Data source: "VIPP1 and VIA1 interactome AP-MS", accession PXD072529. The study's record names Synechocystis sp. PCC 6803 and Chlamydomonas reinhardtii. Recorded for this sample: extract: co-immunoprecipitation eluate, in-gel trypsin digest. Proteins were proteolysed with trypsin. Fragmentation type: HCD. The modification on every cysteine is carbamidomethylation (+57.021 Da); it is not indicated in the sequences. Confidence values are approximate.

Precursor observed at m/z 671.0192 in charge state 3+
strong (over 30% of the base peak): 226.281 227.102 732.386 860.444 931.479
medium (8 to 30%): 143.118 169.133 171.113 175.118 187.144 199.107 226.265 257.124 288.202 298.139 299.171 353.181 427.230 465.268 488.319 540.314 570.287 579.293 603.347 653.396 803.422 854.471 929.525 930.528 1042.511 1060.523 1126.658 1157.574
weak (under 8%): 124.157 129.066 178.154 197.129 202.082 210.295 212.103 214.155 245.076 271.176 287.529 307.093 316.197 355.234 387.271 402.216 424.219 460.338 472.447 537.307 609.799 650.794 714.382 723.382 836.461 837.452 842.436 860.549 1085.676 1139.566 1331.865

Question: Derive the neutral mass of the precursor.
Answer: Take the m/z, subtract 1.00728, multiply what remains by 3, and you get 2010.036 Da.

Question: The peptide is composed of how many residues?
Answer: It contains 19 residues.

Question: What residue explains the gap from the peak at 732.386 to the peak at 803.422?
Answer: The gap amounts to 71.036; the matching residue is alanine (A) at residue mass 71.037.

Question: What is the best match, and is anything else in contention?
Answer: {"AVQQLLSNPEAGAEDTVLR": "99%"}

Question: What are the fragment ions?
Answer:
| m/z | ion |
|---|---|
| 129.066 | int AG |
| 143.118 | a2 |
| 171.113 | b2 |
| 175.118 | y1 |
| 199.107 | int PE-CO |
| 202.082 | int SN |
| 212.103 | int NP |
| 227.102 | int PE |
| 245.076 | int ED |
| 257.124 | int QQ |
| 271.176 | a3 |
| 288.202 | y2 |
| 298.139 | int PEA |
| 299.171 | b3 |
| 355.234 | int QLL |
| 387.271 | y3 |
| 402.216 | y7²⁺ |
| 427.230 | b4 |
| 488.319 | y4 |
| 540.314 | b5 |
| 570.287 | y11-H2O²⁺ |
| 579.293 | y11²⁺ |
| 603.347 | y5 |
| 653.396 | b6 |
| 714.382 | y6-H2O |
| 732.386 | y6 |
| 803.422 | y7 |
| 836.461 | b8-H2O |
| 837.452 | b8-NH3 |
| 842.436 | y8-H2O |
| 854.471 | b8 |
| 860.444 | y8 |
| 931.479 | y9 |
| 1042.511 | y10-H2O |
| 1060.523 | y10 |
| 1139.566 | y11-H2O |
| 1157.574 | y11 |